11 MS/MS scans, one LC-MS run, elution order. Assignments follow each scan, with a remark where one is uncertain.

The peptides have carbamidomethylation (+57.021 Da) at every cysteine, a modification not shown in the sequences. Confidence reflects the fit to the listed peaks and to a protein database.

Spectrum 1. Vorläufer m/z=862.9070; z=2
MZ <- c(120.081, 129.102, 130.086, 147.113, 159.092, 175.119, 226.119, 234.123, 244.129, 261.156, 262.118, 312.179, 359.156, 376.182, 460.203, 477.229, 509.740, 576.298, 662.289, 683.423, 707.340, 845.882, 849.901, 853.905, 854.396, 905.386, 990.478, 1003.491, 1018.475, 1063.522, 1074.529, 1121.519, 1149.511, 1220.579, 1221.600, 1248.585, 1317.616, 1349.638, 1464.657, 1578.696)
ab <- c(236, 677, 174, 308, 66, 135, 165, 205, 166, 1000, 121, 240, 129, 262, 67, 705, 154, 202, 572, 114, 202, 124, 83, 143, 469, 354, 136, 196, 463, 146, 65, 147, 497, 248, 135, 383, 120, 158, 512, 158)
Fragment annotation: immonium F = 120.081 | y1-18 = 129.102 | y1-17 = 130.086 | y1 = 147.113 | immonium W = 159.092 | y2-17 = 244.129 | y2 = 261.156 | y3-17 = 359.156 | y3 = 376.182 | y4-17 = 460.203 | y4 = 477.229 | b8^2+ = 509.740 | y5 = 576.298 | b5 = 662.289 | y6 = 707.340 | prec-18^2+ = 853.905 | prec-17^2+ = 854.396 | b7 = 905.386 | a8 = 990.478 | b8 = 1018.475 | y9 = 1063.522 | a9 = 1121.519 | b9 = 1149.511 | a10 = 1220.579 | b10 = 1248.585 | b11 = 1349.638 | b12 = 1464.657 | b13 = 1578.696
Candidate: RFENDGWLMVTDNK
Chance of being right: 0.75

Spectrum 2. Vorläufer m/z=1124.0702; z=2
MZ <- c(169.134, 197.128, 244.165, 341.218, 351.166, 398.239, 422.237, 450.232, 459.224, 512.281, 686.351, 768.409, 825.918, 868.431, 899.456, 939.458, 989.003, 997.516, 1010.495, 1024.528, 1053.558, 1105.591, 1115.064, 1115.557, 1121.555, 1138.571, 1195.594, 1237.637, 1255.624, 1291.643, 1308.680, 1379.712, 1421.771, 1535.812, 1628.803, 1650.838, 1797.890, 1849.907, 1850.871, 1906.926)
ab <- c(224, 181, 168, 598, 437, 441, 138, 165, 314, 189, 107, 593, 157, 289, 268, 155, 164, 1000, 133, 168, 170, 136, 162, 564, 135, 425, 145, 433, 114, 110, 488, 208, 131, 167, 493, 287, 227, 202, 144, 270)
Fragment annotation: int(VP-28) = 169.134 | int(VP) = 197.128 | y2 = 244.165 | y3 = 341.218 | b4 = 351.166 | y4 = 398.239 | a5 = 422.237 | b5 = 450.232 | int(PVFD) = 459.224 | y5 = 512.281 | int(PVFDNL) = 686.351 | y14^2+ = 768.409 | y15^2+ = 825.918 | y8 = 868.431 | y16^2+ = 899.456 | b9 = 939.458 | y18-17^2+ = 989.003 | y18^2+ = 997.516 | b10 = 1010.495 | y9 = 1024.528 | prec-18^2+ = 1115.064 | prec-17^2+ = 1115.557 | y10-17 = 1121.555 | y10 = 1138.571 | y11 = 1237.637 | y12-17 = 1291.643 | y12 = 1308.680 | b13 = 1379.712 | y13 = 1421.771 | y14 = 1535.812 | y15 = 1650.838 | y16 = 1797.890 | b17 = 1849.907 | b18 = 1906.926
Candidate: N(-nh3)GVPVFDNLAVNRPCVNGPPK
Chance of being right: 0.70

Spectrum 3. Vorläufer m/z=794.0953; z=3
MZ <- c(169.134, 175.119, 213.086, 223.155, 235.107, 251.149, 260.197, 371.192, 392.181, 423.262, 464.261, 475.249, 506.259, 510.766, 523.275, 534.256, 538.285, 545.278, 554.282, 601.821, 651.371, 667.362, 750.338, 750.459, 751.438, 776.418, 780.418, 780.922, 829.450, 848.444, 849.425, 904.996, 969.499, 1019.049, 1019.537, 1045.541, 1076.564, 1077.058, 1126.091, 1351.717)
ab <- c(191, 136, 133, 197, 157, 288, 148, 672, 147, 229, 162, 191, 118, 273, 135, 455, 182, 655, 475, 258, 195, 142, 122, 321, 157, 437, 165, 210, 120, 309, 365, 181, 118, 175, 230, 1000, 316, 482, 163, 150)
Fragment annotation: y1 = 175.119 | a2 = 223.155 | b2 = 251.149 | y4 = 464.261 | b8^2+ = 475.249 | b9^2+ = 510.766 | y10^2+ = 523.275 | b10-18^2+ = 545.278 | b10^2+ = 554.282 | b11-18^2+ = 601.821 | b12^2+ = 667.362 | y8 = 849.425 | y10 = 1045.541
Candidate: HLIGYLHDASILPVVGNDAFAR isolated at M+2
Chance of being right: 0.90
Monoisotopic mass: 2377.2543 Da | Share of listed intensity explained: 40% | Backbone bonds with an ion: 8 of 21 | Source protein: Proteasome assembly chaperone 2 (psmg2, A7SGU6) | Protein positions: 46-67 | Residues the ladder does not order: H1-L2, I3-D8, P13-V14, V15-D18, A19-A21

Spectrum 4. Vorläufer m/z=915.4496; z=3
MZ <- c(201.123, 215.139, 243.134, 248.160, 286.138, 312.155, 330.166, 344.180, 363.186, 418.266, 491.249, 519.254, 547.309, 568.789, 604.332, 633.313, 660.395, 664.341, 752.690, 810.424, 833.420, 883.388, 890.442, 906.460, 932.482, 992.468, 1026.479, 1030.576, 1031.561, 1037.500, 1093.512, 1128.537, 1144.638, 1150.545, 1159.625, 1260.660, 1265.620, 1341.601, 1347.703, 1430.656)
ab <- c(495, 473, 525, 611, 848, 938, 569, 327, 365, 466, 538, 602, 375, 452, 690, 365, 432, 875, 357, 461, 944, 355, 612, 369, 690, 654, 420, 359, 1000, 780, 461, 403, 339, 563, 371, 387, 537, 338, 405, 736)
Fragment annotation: y4-17^2+ = 201.123 | int(LET) = 344.180 | y4 = 418.266 | b10^2+ = 519.254 | y5 = 547.309 | b11^2+ = 568.789 | b12^2+ = 633.313 | y6 = 660.395 | b7 = 664.341 | b9 = 890.442 | y9 = 1030.576 | b10 = 1037.500 | y10 = 1159.625 | y11 = 1260.660 | b12 = 1265.620 | y12 = 1347.703
Candidate: AAIHAEAPEFVEMSTEQEILETGIK isolated at M+1
Chance of being right: 0.90
Monoisotopic mass: 2742.3422 Da | Share of listed intensity explained: 36% | Backbone bonds with an ion: 12 of 24 | Source protein: ATP synthase subunit beta (NEMVEDRAFT_v1g230667, A7SPP0) | Protein positions: 52-76 | Residues the ladder does not order: A1-A7, P8-E9, Q17-I19, T22-K25

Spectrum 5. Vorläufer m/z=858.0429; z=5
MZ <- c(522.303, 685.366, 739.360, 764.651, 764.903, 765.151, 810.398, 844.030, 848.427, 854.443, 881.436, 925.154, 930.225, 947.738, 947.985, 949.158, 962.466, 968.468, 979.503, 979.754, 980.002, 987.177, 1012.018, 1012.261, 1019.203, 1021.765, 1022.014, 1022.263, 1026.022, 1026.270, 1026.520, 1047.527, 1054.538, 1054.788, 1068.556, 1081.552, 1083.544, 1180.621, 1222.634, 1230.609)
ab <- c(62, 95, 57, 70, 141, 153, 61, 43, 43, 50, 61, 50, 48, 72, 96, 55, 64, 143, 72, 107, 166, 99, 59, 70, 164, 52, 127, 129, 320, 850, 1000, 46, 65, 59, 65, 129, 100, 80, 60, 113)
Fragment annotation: y4 = 522.303 | y5 = 685.366 | y6 = 848.427 | prec-17^5+ = 854.443 | y23^3+ = 925.154 | y7 = 962.466 | y15^2+ = 968.468 | y26^3+ = 1019.203 | b10 = 1083.544 | y9 = 1222.634 | b11 = 1230.609
Candidate: ALGEQAVREEFPNATILRPGTVFGHEDKFLNYYAYLR isolated at M+1
Chance of being right: 0.85
Monoisotopic mass: 4284.1756 Da | Share of listed intensity explained: 18% | Backbone bonds with an ion: 9 of 36 | Source protein: NADH dehydrogenase [ubiquinone] 1 alpha subcomplex subunit 9, mitochondrial (NEMVEDRAFT_v1g246453, A7SNV3) | Protein positions: 177-213 | Residues the ladder does not order: A1-E10, P12-A14, T15-V22, F23-K28, F29-L30, A34-R37

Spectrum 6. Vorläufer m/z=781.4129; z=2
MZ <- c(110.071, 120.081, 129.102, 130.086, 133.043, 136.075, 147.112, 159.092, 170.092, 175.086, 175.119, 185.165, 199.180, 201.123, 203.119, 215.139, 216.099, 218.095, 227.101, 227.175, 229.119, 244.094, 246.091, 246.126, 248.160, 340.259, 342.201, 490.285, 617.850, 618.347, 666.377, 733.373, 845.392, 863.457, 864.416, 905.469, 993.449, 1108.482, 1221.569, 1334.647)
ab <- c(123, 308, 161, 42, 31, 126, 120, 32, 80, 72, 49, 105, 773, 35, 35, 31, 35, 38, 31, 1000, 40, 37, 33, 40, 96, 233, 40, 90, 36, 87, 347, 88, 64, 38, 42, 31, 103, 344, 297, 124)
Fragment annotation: y1-18 = 129.102 | y1-17 = 130.086 | y1 = 147.112 | a2 = 199.180 | int(LD-28) = 201.123 | int(DQ-28) = 216.099 | b2 = 227.175 | int(LD) = 229.119 | int(DQ) = 244.094 | y2 = 248.160 | b3 = 340.259 | int(ILD) = 342.201 | y4 = 490.285 | y5 = 618.347 | y6 = 733.373 | y7 = 864.416 | y8 = 993.449 | y9 = 1108.482 | y10 = 1221.569 | y11 = 1334.647
Candidate: ILILDEMDQLETK isolated at M+1
Chance of being right: 0.99
Monoisotopic mass: 1559.8117 Da | Share of listed intensity explained: 70% | Backbone bonds with an ion: 10 of 12 | Source protein: Cell division control protein 6 homolog (NEMVEDRAFT_v1g80906, A7RGA8) | Protein positions: 124-136 | Residues the ladder does not order: L10-E11

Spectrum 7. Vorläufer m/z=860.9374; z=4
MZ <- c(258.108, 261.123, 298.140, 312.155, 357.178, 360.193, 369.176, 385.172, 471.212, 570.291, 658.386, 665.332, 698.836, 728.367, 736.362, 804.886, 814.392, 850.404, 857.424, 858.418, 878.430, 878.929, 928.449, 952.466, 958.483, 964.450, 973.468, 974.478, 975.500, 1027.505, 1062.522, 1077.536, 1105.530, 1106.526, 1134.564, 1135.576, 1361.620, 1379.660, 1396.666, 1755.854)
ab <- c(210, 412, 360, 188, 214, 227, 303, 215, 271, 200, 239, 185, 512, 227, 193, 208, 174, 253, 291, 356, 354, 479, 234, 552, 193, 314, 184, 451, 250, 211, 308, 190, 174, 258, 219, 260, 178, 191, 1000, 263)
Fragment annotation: b3 = 258.108 | int(PEA) = 298.140 | int(PYV) = 360.193 | int(PEAA) = 369.176 | int(SPEA) = 385.172 | b7 = 570.291 | y11^2+ = 698.836 | y14^2+ = 878.430 | y14^2+ iso1 = 878.929 | y18^2+ = 1062.522 | y11 = 1396.666 | y14 = 1755.854
Candidate: GAEAAAVSVATSVLSPEAAPYVPGIQNYHYYNK isolated at M+3
Chance of being right: 0.60

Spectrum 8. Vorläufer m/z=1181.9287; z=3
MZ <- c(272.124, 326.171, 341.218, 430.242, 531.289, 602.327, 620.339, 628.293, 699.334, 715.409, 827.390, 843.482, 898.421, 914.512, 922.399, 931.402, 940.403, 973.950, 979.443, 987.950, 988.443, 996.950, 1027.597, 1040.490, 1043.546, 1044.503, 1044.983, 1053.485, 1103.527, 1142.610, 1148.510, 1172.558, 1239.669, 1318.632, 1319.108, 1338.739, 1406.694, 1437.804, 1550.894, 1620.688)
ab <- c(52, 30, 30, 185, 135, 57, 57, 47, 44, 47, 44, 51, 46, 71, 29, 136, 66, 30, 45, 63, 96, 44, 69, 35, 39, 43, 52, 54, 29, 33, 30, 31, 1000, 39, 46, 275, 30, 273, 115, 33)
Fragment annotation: b3 = 272.124 | int(PDI) = 326.171 | y4 = 430.242 | y5 = 531.289 | y6 = 602.327 | y12^2+ = 620.339 | b6 = 628.293 | b7 = 699.334 | y7 = 715.409 | b8 = 827.390 | y8 = 843.482 | b9 = 898.421 | y9 = 914.512 | b18-18^2+ = 931.402 | b18^2+ = 940.403 | b19-18^2+ = 987.950 | b19-17^2+ = 988.443 | b19^2+ = 996.950 | y10 = 1027.597 | b20-18^2+ = 1044.503 | b20-17^2+ = 1044.983 | b20^2+ = 1053.485 | y11 = 1142.610 | y12 = 1239.669 | y13 = 1338.739 | y14 = 1437.804 | y15 = 1550.894 | b15 = 1620.688
Candidate: AEAVEQAQAGDKCDFTGTLIVVPDIAQLATPGTR isolated at M+1
Chance of being right: 0.99
Monoisotopic mass: 3541.7723 Da | Share of listed intensity explained: 89% | Backbone bonds with an ion: 19 of 33 | Source protein: DNA replication licensing factor MCM6 (NEMVEDRAFT_v1g192492, A7SQR1) | Protein positions: 224-257 | Residues the ladder does not order: A1-A3, V4-Q6, G10-F15, T16-T18, P31-R34

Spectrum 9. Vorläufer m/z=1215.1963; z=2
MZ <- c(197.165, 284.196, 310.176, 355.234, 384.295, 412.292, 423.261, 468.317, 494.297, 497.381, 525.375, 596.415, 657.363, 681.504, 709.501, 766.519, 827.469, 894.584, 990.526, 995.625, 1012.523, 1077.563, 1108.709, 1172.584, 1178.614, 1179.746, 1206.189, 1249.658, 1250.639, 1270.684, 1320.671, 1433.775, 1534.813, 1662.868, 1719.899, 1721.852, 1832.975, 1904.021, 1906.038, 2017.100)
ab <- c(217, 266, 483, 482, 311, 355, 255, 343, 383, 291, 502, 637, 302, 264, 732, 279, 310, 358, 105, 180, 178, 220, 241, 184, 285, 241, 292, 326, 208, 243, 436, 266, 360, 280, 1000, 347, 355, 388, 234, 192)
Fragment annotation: int(IGI) = 284.196 | y2 = 310.176 | int(GIIA) = 355.234 | a4 = 384.295 | b4 = 412.292 | y3 = 423.261 | y4 = 494.297 | a5 = 497.381 | b5 = 525.375 | b6 = 596.415 | y5 = 657.363 | a7 = 681.504 | b7 = 709.501 | b8 = 766.519 | y7 = 827.469 | b10 = 894.584 | y8 = 990.526 | b11 = 995.625 | y9 = 1077.563 | b12 = 1108.709 | y10 = 1178.614 | b13 = 1179.746 | prec-17^2+ = 1206.189 | y11 = 1249.658 | y12 = 1320.671 | y13 = 1433.775 | y14 = 1534.813 | y16 = 1662.868 | y17 = 1719.899 | y18 = 1832.975 | y19 = 1904.021 | y20 = 2017.100
Candidate: KIGIIALGGATLAATSYGLYALYK isolated at M+1
Chance of being right: 0.99
Monoisotopic mass: 2427.3777 Da | Share of listed intensity explained: 85% | Backbone bonds with an ion: 17 of 23 | Source protein: Uncharacterized protein (NEMVEDRAFT_v1g231967, A7RLK5) | Protein positions: 10-33 | Residues the ladder does not order: K1-I4, G9-A10, G18-L19, Y23-K24

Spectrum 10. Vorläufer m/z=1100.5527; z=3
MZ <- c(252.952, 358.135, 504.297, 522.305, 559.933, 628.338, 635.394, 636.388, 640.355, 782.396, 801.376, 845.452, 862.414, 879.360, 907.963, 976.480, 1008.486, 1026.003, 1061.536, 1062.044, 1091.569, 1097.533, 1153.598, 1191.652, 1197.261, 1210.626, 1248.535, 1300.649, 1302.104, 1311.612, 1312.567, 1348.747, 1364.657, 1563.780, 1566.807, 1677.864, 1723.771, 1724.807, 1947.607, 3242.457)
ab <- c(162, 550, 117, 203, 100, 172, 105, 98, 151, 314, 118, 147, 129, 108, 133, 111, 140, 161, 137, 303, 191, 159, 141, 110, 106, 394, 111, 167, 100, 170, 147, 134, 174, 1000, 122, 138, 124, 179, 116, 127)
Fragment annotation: b3 = 358.135 | y5 = 640.355 | y13^2+ = 782.396 | y14^2+ = 862.414 | b7 = 879.360 | y17^2+ = 1026.003 | y18^2+ = 1061.536 | y18^2+ iso1 = 1062.044 | y9 = 1097.533 | y20^2+ = 1153.598 | y10 = 1210.626 | y13 = 1563.780
Candidate: NDQMYNLLAIALTLCPQQLDENVHSQLR isolated at M+2
Chance of being right: 0.90
Monoisotopic mass: 3296.6282 Da | Share of listed intensity explained: 48% | Backbone bonds with an ion: 10 of 27 | Source protein: Eukaryotic translation initiation factor 3 subunit L (v1g169424, A7SDW5) | Protein positions: 329-356 | Residues the ladder does not order: N1-Q3, M4-L7, A9-I10, L12-L14, P16-Q18, D20-V23, H24-R28

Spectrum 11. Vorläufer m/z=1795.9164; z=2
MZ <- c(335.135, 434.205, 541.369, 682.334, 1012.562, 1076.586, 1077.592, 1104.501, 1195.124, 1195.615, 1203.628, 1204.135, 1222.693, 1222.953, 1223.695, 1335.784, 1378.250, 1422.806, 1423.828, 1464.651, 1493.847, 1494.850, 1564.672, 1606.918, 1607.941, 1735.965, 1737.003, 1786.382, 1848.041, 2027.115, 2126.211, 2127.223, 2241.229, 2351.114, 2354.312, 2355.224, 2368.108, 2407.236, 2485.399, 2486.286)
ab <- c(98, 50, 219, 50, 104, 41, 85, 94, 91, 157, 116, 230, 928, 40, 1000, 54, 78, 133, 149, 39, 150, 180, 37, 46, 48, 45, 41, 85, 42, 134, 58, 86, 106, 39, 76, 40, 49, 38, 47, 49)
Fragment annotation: b3 = 335.135 | b4 = 434.205 | y5 = 541.369 | int(PLGYNH) = 682.334 | y9 = 1012.562 | b11 = 1104.501 | y11 = 1222.693 | y11 iso1 = 1223.695 | y12 = 1335.784 | y25^2+ = 1378.250 | y13 = 1422.806 | y14 = 1493.847 | y14 iso1 = 1494.850 | y15 = 1606.918 | y16 = 1735.965 | prec-17^2+ = 1786.382 | y18 = 2027.115 | y20 = 2241.229 | y21 = 2354.312
Candidate: GNYVVDADGNVMLDVYQQ(deam)IASIPLGYNHPALLK isolated at M+2
Chance of being right: 0.60
Runners-up: GNYVVDADGNVMLDVYQQIASIPLGYNHPALLK isolated at M+3 (prob. 0.20); GNYVVDADGNVMLDVYQ(deam)QIASIPLGYNHPALLK isolated at M+2 (prob. 0.05)
Either deamidation, or the instrument picked a heavier isotope.
Source protein: (S)-3-amino-2-methylpropionate transaminase (NEMVEDRAFT_v1g227385, A7SPT6) | Protein positions: 37-69

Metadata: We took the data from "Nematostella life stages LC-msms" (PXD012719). Sampled organism(s): Nematostella vectensis. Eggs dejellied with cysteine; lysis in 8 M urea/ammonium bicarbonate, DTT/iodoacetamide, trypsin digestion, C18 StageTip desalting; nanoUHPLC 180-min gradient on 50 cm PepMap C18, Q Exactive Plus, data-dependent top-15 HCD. Protease: trypsin. Fragmentation type: HCD.